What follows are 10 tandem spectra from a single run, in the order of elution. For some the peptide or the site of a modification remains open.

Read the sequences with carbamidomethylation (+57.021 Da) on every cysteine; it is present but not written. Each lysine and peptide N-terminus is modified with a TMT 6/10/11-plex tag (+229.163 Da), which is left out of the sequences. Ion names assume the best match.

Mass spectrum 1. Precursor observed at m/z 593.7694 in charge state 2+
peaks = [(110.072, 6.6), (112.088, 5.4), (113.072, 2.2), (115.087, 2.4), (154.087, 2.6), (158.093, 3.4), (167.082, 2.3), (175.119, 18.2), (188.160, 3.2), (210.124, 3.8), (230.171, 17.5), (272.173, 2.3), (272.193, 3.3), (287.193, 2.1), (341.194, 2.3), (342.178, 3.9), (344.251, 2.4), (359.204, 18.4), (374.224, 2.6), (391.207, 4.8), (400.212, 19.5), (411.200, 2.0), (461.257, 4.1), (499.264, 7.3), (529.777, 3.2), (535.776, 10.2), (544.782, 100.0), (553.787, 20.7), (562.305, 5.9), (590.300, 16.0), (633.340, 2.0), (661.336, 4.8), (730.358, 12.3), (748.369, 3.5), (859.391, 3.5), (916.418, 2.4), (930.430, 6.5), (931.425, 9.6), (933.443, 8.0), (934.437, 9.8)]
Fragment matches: y1 +R = 175.119, y3 +PS = 359.204, b1 +G = 287.193, b2 +S = 374.224, b3 +S = 461.257, b4 +E = 590.300, b5 +A = 661.336, y1-NH3 = 158.093, y3-H2O = 341.194, y3-NH3 = 342.178, y5-H3PO4 = 499.264, b6-H3PO4 = 730.358, a4 = 562.305, a5 = 633.340, precursor-H3PO4++ = 544.782, immonium R-NH3 = 112.088, whole tag = 230.171
Top candidate: GSSEAS(+79.97)PSR (98%)

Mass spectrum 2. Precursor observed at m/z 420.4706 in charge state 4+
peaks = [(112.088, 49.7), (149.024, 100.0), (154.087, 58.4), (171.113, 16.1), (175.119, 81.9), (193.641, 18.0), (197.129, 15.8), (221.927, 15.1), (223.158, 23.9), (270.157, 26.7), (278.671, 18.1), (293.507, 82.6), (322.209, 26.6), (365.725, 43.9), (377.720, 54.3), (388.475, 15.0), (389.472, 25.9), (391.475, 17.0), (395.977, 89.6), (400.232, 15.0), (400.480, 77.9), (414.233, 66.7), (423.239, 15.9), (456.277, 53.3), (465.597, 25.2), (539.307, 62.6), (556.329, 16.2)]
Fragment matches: y1 +R = 175.119, y4 +PQR = 556.329, y4++ = 278.671, y6++ +PT = 377.720, b1++ +R = 193.641, y4-NH3 = 539.307, y4-NH3++ = 270.157, b2-NH3 = 456.277, b6-H3PO4++ = 414.233, precursor-H3PO4++++ = 395.977, immonium R-NH3 = 112.088
Top candidate: RSPTSS(+79.97)PTPQRR (65%); else RS(+79.97)PTSSPTPQRR (10%); else RSPTSSPT(+79.97)PQRR (10%); else RSPTS(+79.97)SPTPQRR (5%)

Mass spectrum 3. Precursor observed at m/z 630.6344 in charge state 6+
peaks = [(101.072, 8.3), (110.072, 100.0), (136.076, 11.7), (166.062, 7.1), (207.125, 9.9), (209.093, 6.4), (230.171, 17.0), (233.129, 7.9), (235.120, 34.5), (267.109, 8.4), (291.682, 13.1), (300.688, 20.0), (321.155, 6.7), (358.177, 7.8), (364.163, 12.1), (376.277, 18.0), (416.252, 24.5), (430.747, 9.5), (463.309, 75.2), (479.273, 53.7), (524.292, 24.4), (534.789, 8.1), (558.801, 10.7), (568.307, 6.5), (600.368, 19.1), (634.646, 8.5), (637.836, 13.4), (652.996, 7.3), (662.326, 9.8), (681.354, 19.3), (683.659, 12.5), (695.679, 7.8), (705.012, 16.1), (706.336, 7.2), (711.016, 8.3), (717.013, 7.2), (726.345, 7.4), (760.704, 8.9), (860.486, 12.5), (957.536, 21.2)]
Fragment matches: y1 +K = 376.277, y2 +S = 463.309, y3 +H = 600.368, y3++ = 300.688, y5 +PY = 860.486, y5++ = 430.747, y6 +P = 957.536, y6++ = 479.273, b3++ +EKD = 416.252, b5++ +TD = 524.292, y3-H2O++ = 291.682, y7-H2O++ = 534.789, b6-H3PO4++ = 558.801, b8-H3PO4++ = 637.836, b9-H3PO4++ = 681.354, internal-PH-CO = 207.125, internal-PH = 235.120, internal-HE = 267.109, internal-PPY = 358.177, internal-PHE = 364.163, immonium Q = 101.072, immonium H = 110.072, immonium Y = 136.076, whole tag = 230.171
Top candidate: EKDTDS(+79.97)TGSPDRDGM(+15.99)QPSPHEPPYHSK (55%); else EKDTDSTGS(+79.97)PDRDGM(+15.99)QPSPHEPPYHSK (15%); else EKDTDST(+79.97)GSPDRDGM(+15.99)QPSPHEPPYHSK (10%); else EKDT(+79.97)DSTGSPDRDGM(+15.99)QPSPHEPPYHSK (5%)

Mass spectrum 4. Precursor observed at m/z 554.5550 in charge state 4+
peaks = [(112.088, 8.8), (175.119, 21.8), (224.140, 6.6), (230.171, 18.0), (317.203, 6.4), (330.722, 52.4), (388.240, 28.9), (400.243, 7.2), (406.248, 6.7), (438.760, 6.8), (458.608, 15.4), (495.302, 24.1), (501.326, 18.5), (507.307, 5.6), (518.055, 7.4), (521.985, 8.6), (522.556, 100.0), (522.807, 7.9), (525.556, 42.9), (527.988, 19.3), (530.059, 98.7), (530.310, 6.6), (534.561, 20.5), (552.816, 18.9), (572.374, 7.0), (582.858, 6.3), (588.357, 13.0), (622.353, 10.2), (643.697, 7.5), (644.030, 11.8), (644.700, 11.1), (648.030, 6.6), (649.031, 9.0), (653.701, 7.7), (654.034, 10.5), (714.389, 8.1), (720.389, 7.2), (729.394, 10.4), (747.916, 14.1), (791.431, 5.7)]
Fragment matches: y1 +R = 175.119, y4++ +AGK = 330.722, y6++ +SE = 438.760, y7++ +L = 495.302, y8++ +D = 552.816, y10+++ +LR = 458.608, b1 +S = 317.203, b2 +A = 388.240, b3 +L = 501.326, b4 +S = 588.357, y3-NH3 = 572.374, y9-NH3++ = 622.353, b8-H3PO4++ = 507.307, b12-H3PO4++ = 729.394, precursor-H3PO4++++ = 530.059, immonium R-NH3 = 112.088, whole tag = 230.171, precursor-H3PO4++++ iso1 = 530.310
Top candidate: SALSSS(+79.97)LRDLSEAGKR (50%); else SALSS(+79.97)SLRDLSEAGKR (45%)

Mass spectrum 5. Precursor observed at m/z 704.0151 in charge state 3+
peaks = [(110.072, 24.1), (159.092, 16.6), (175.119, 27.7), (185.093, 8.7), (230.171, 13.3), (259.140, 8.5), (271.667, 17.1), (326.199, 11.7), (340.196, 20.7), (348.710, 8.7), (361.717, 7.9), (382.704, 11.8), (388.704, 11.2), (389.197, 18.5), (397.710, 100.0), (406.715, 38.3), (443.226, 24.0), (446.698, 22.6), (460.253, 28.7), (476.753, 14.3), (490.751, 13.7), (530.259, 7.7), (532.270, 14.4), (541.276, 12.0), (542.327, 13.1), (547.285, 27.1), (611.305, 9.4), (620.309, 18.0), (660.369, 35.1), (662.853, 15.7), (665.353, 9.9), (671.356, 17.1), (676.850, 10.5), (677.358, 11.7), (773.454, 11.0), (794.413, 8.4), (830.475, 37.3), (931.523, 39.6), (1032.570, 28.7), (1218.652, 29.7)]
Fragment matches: y1 +R = 175.119, y4 +PST = 460.253, y5 +S = 547.285, y6 +L = 660.369, y7 +L = 773.454, y8 +G = 830.475, y9 +T = 931.523, y10 +T = 1032.570, y11 +W = 1218.652, b5++ = 446.698, y2-NH3 = 259.140, y4-NH3 = 443.226, y5-NH3 = 530.259, b3-H3PO4 = 542.327, b3-H3PO4++ = 271.667, b4-H3PO4++ = 340.196, b5-H3PO4 = 794.413, b5-H3PO4++ = 397.710, b6-H3PO4++ = 490.751, b7-H3PO4++ = 541.276, b9-H3PO4++ = 620.309, b10-H3PO4++ = 676.850, precursor-H3PO4+++ = 671.356, internal-SP = 185.093, immonium H = 110.072, immonium W = 159.092, whole tag = 230.171
Top candidate: RSS(+79.97)HDWTTGLLSPSTR (60%); else RS(+79.97)SHDWTTGLLSPSTR (35%)

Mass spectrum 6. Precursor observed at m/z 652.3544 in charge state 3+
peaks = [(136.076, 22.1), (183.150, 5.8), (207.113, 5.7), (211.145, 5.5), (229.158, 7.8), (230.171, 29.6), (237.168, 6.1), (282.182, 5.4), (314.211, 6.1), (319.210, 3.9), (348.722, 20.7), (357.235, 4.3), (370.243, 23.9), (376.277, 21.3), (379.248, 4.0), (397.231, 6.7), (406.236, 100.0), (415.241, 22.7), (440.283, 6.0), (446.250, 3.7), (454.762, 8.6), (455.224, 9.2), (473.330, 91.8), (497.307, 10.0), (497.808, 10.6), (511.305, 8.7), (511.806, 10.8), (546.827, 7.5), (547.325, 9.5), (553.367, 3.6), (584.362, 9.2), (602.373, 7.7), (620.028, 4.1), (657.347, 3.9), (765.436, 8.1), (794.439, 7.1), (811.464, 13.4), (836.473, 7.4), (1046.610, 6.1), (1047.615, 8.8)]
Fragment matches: y1 +K = 376.277, y2 +P = 473.330, y2++ = 237.168, y3 +E = 602.373, y4 +Y = 765.436, y5 +A = 836.473, y7 +PL = 1046.610, b2++ +AR = 229.158, b4++ +IG = 314.211, b6++ +S(+79.97)D = 455.224, y3-H2O = 584.362, b2-NH3 = 440.283, b3-NH3 = 553.367, b5-H3PO4++ = 348.722, b6-H3PO4 = 811.464, b6-H3PO4++ = 406.236, b7-H3PO4++ = 454.762, b8-H3PO4++ = 511.305, b9-H3PO4++ = 546.827, internal-PL-CO = 183.150, internal-PL = 211.145, internal-PLA = 282.182, immonium Y = 136.076, whole tag = 230.171, b8-H3PO4++ iso1 = 511.806, b9-H3PO4++ iso1 = 547.325
Top candidate: ARIGS(+79.97)DPLAYEPK (99%)

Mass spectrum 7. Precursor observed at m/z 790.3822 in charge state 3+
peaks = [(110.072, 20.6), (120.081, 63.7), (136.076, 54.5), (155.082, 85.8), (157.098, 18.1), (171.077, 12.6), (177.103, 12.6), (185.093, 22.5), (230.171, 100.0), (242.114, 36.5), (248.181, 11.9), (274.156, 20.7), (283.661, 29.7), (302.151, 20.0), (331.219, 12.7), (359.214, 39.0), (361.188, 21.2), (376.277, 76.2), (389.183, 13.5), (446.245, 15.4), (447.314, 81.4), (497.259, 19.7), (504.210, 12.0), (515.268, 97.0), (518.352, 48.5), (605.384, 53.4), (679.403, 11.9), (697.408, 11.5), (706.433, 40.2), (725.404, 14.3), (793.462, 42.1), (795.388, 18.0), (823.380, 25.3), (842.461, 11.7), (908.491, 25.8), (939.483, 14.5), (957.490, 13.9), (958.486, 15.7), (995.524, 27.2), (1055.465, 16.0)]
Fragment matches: y1 +K = 376.277, y2 +A = 447.314, y3 +A = 518.352, y4 +S = 605.384, y5 +T = 706.433, y6 +S = 793.462, y7 +D = 908.491, y8 +S = 995.524, b1 +E = 359.214, b2 +S = 446.245, b5 +S(+79.97)PL = 823.380, b3-H3PO4 = 515.268, b5-H3PO4 = 725.404, b7-H2O = 1055.465, a1 = 331.219, a5 = 795.388, internal-PG = 155.082, internal-SP-CO = 157.098, internal-SP = 185.093, internal-SPG = 242.114, internal-PGF = 302.151, internal-SPGF = 389.183, internal-PGFSD = 504.210, immonium F = 120.081, immonium Y = 136.076, whole tag = 230.171
Top candidate: ESS(+79.97)PLYSPGFSDSTSAAK (98%)

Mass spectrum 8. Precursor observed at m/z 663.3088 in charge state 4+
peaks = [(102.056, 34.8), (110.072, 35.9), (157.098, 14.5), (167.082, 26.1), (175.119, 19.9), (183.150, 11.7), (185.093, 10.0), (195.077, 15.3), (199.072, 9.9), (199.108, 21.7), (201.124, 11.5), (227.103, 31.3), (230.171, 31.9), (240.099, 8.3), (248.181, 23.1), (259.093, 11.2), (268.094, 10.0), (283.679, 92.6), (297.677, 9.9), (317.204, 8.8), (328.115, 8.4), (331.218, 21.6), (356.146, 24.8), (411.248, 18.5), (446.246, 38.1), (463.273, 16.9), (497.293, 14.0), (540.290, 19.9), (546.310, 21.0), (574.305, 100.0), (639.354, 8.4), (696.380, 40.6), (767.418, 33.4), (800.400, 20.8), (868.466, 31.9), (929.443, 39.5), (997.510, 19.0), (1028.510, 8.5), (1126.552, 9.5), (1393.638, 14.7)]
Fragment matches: y1 +R = 175.119, y3 +HV = 411.248, y4 +E = 540.290, y5 +V = 639.354, y6 +G = 696.380, y7 +A = 767.418, y8 +T = 868.466, y9 +E = 997.510, y10 +E = 1126.552, b1 +S = 317.204, b2 +E = 446.246, b3 +Q = 574.305, b5 +PE = 800.400, b6 +E = 929.443, b7 +V = 1028.510, a3 = 546.310, internal-GV = 157.098, internal-PE-CO = 199.108, internal-PE = 227.103, internal-EE = 259.093, internal-PEE = 356.146, immonium E = 102.056, immonium H = 110.072, whole tag = 230.171
Top candidate: SEQPEEVLS(+79.97)SEEETAGVEHVR (55%); else SEQPEEVLSS(+79.97)EEETAGVEHVR (40%)

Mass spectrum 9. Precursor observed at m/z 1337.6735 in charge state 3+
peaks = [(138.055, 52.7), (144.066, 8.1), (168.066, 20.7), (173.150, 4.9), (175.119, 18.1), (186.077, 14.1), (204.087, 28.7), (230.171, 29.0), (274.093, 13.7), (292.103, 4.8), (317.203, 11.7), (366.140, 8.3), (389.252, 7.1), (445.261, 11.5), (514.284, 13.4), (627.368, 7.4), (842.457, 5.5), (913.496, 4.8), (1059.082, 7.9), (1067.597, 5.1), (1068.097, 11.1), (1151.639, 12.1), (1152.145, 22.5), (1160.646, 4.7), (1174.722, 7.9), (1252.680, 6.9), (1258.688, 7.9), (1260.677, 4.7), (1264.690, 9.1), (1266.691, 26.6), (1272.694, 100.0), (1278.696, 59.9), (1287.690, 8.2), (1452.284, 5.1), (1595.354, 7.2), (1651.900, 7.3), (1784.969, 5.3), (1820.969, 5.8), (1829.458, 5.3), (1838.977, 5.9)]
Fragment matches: y1 +R = 175.119, y3 +TI = 389.252, b1 +S = 317.203, b2 +Q = 445.261, y9-NH3 = 1272.694, y17-H3PO4++ = 1067.597, y19-H3PO4++ = 1151.639, y21-H3PO4++ = 1264.690, b3-H3PO4 = 514.284, b4-H3PO4 = 627.368, b6-H3PO4 = 842.457, b7-H3PO4 = 913.496, b10-H3PO4 = 1287.690, whole tag = 230.171, y17-H3PO4++ iso1 = 1068.097, y19-H3PO4++ iso1 = 1152.145
Top candidate: SQS(+79.97)LTNAFNLPEPAPPRPSLS(+79.97)QDEVKAETIR (45%); else SQS(+79.97)LTNAFNLPEPAPPRPS(+79.97)LSQDEVKAETIR (40%)

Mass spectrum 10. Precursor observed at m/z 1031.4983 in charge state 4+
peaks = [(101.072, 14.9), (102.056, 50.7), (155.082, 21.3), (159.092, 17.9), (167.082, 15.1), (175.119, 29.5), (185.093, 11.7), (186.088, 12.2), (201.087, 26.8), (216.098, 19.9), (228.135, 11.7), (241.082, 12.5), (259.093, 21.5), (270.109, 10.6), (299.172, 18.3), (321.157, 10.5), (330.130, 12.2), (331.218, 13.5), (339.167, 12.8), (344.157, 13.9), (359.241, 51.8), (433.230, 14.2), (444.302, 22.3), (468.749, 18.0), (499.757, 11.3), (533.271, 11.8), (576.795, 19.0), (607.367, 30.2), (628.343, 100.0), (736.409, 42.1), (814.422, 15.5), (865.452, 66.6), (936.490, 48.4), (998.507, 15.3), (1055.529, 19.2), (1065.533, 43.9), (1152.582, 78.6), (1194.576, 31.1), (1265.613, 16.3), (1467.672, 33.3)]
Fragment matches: y1 +R = 175.119, y3 +AL = 359.241, y6 +PGD = 628.343, y7 +W = 814.422, y9 +PS = 998.507, y9++ = 499.757, y10 +G = 1055.529, y11 +P = 1152.582, y11++ = 576.795, b1 +T = 331.218, b2 +L = 444.302, b3 +Y = 607.367, b4 +E = 736.409, b5 +E = 865.452, b6 +A = 936.490, b7 +E = 1065.533, b8 +E = 1194.576, b9 +A = 1265.613, b11 +SD = 1467.672, internal-PG = 155.082, internal-PS-H2O = 167.082, internal-PS = 185.093, internal-AN = 186.088, internal-EA = 201.087, internal-SQ = 216.098, internal-QV = 228.135, internal-EE-H2O = 241.082, internal-EE = 259.093, internal-PGD = 270.109, internal-QVA = 299.172, internal-EEA = 330.130, internal-PGPS = 339.167, internal-SQQ = 344.157, immonium Q = 101.072, immonium E = 102.056, immonium W = 159.092
Top candidate: TLYEEAEEASDISQQVANLAIS(+79.97)PTTPGPSWPGDALR (45%); else TLYEEAEEASDISQQVANLAISPTT(+79.97)PGPSWPGDALR (25%); else TLYEEAEEASDIS(+79.97)QQVANLAISPTTPGPSWPGDALR (10%); else TLYEEAEEASDISQQVANLAISPT(+79.97)TPGPSWPGDALR (5%)

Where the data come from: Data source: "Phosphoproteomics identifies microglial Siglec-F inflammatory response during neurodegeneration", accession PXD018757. Origin (species): Mus musculus. Experimental condition: method: TMT labelled, phosphopeptide enrichment, LC-MS/MS. For digestion, trypsin was used. MS/MS fragmentation: HCD.